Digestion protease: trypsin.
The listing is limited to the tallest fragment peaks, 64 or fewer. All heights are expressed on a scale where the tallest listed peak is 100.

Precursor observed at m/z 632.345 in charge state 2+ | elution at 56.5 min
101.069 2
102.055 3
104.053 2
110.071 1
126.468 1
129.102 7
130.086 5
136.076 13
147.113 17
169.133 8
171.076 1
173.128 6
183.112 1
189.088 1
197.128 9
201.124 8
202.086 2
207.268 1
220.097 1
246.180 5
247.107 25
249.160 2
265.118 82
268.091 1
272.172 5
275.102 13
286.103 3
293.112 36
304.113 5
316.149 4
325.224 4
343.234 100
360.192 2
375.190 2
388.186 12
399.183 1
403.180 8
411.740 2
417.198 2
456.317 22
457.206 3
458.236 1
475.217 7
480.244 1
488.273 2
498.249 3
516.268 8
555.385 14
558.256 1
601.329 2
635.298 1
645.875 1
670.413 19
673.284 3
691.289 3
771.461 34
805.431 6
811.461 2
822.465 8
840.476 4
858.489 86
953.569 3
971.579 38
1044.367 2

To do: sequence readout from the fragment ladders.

The 2+ precursor at m/z 632.345 corresponds to a neutral mass of 1262.675 Da.

y ladder (C-terminus first), start = water + proton (19.018):
y1 147.113: +128.095 = K
y2 246.180: +99.067 = V
y3 343.234: +97.054 = P
y4 456.317: +113.083 = L/I
y5 555.385: +99.068 = V
y6 670.413: +115.028 = D
y7 771.461: +101.048 = T
y8 858.489: +87.028 = S
y9 971.579: +113.090 = L/I
The whole peptide (MH+) lies 292.10 above the last y ion, matching a gap (could be E + Y, in either order)

What the steps support is [gap 292.10]LSTDVLPVK; they leave the rest open. Read L as L or I.

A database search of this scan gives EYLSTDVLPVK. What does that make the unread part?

The gap of 292.10 is EY, calculated 292.106.
Calculated mass 1262.676 Da; observed 1262.675 Da.

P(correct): 0.99
Ions assigned: y1 = 147.113; y2 = 246.180; y3 = 343.234; y4 = 456.317; y5 = 555.385; y6 = 670.413; y7 = 771.461; y8 = 858.489; y9 = 971.579; b2 = 293.112; y1-H2O = 129.102; y1-NH3 = 130.086; y3-H2O = 325.224; y8-H2O = 840.476; y9-H2O = 953.569; b2-H2O = 275.102; b3-H2O = 388.186; b4-H2O = 475.217; b6-H2O = 691.289; a1 = 102.055; a2 = 265.118; internal PV-CO = 169.133; internal ST-H2O = 171.076; internal LS-CO = 173.128; internal LS-H2O = 183.112; internal ST = 189.088; internal PV = 197.128; internal LS = 201.124; internal STD-H2O = 286.103; internal STD = 304.113; internal TDV = 316.149; internal STDV = 403.180; internal LSTD = 417.198; immonium Y = 136.076